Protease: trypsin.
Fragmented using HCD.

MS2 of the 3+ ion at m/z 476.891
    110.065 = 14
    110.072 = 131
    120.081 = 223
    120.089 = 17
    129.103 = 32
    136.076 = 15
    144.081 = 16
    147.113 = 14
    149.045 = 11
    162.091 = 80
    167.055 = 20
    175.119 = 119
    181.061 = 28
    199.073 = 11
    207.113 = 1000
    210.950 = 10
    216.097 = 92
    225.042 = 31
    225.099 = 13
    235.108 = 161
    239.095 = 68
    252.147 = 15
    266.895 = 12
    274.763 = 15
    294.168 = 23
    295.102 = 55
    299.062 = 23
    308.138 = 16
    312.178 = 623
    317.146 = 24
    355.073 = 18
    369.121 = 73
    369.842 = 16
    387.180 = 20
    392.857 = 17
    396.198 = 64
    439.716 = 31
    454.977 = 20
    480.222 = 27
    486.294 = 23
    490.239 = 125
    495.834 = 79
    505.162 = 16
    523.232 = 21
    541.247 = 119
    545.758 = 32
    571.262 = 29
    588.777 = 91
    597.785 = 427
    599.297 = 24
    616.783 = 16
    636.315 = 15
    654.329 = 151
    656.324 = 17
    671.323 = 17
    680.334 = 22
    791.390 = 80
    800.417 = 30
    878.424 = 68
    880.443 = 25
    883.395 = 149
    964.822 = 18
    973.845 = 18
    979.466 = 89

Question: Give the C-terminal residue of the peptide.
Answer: R = arginine.

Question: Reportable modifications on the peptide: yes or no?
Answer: No.

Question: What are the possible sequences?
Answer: SFSQTSHLNDHR (99%)

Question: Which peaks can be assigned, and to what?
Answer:
- imm. H, 110.072
- imm. F, 120.081
- y1, 175.119
- a2, 207.113
- SQ internal, 216.097
- SH internal, 225.099
- b2, 235.108
- y2-H2O, 294.168
- y2, 312.178
- SQT internal, 317.146
- y6(2+), 396.198
- y7(2+), 439.716
- HLND internal, 480.222
- y8(2+), 490.239
- y4-H2O, 523.232
- y4, 541.247
- y9-NH3(2+), 545.758
- y10-H2O(2+), 588.777
- y10(2+), 597.785
- y5-H2O, 636.315
- y5, 654.329
- y11(2+), 671.323
- y6, 791.390
- y7, 878.424
- y8, 979.466

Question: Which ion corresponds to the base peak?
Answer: m/z 207.113 represents a2, namely the first 2 residues (SF), charge 1+, minus CO.

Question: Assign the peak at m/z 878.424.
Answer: Ion y7 is the peak at m/z 878.424: the last 7 residues (SHLNDHR), charge 1+.

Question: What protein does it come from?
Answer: Zinc finger protein 416 (ZNF416, Q9BWM5), residues 278 to 289.

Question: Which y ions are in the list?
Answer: y1, y2, y4, y5, y6, y7, y8, y10 and y11.